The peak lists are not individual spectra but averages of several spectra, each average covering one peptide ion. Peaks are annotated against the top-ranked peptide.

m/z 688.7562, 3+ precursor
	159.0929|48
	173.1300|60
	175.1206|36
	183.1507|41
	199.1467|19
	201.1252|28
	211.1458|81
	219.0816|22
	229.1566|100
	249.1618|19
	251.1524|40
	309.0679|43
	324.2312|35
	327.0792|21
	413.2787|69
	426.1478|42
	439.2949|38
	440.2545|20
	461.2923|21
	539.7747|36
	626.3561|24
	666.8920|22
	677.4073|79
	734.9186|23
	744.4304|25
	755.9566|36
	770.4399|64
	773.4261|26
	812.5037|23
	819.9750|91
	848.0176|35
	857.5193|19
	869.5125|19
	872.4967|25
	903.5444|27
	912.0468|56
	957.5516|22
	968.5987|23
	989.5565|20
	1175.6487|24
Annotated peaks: 912.0468 y16^2+; 175.1206 y1; 755.9566 y13^2+; 848.0176 y15^2+; 903.5444 y16-17^2+; 968.5987 y17^2+; 812.5037 y14^2+
Sequence: KIQALTESLPVEVLLVRR
Probability: 90%
Modifications: none | Formula: C93H166N26O26 | Theoretical neutral mass: 2063.2467 Da | Intensity explained: 16% | Protein match: Nuclease SbcCD subunit D (sbcD, P0AG76) | Position in protein: 323-340 | Taxon: Escherichia coli | Residues whose order the peaks leave open: T6-R17

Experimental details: Organism of origin: Escherichia coli. Peptide fragmentation: HCD.